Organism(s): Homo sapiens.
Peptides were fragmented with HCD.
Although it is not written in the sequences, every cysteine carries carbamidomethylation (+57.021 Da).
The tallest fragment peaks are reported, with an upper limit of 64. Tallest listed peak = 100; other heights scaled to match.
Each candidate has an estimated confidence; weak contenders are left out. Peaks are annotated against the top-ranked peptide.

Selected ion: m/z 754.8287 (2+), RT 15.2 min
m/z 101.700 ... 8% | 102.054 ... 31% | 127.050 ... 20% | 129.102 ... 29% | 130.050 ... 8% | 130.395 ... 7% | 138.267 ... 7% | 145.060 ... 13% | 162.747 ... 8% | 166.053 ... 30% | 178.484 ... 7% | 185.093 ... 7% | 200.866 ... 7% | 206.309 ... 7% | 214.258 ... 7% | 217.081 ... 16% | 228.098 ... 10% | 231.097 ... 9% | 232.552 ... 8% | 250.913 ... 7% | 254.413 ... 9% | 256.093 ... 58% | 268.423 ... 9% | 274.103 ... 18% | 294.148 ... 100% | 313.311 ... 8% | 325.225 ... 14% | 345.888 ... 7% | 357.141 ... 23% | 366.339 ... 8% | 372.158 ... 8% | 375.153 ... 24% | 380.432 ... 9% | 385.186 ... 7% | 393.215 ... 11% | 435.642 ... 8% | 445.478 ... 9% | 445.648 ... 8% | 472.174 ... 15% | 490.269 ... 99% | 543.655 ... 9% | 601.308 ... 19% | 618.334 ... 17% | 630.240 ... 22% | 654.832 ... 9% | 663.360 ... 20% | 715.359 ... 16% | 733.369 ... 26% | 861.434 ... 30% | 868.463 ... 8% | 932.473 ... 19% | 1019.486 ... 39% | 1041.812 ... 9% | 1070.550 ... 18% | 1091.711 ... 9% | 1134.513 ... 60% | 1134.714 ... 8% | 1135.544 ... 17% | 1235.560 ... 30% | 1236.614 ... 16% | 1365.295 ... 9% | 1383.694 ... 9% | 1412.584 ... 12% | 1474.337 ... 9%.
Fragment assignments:
102.054,E immonium
127.050,b2-H2O
145.060,b2
166.053,y1
217.081,SE internal
231.097,ET internal
256.093,b3-H2O
274.103,b3
294.148,y2
325.225,PVK internal
357.141,b4-H2O
375.153,b4
393.215,y3
472.174,b5-H2O
490.269,y4
601.308,y5-NH3
618.334,y5
630.240,b7-H2O
1019.486,y9
1134.513,y10
1235.560,y11
Suggested sequence: GSETDSAQDQPVKM[Oxidation]
Reliability: 0.99
Modifications: oxidation on M14 | Error: -2.1 ppm | Bond coverage: 9 of 13 | Protein match: Glycylpeptide N-tetradecanoyltransferase 1 (NMT1, P30419) | Residues: 68-81 | Taxon: Homo sapiens | Measured neutral mass: 1507.643 Da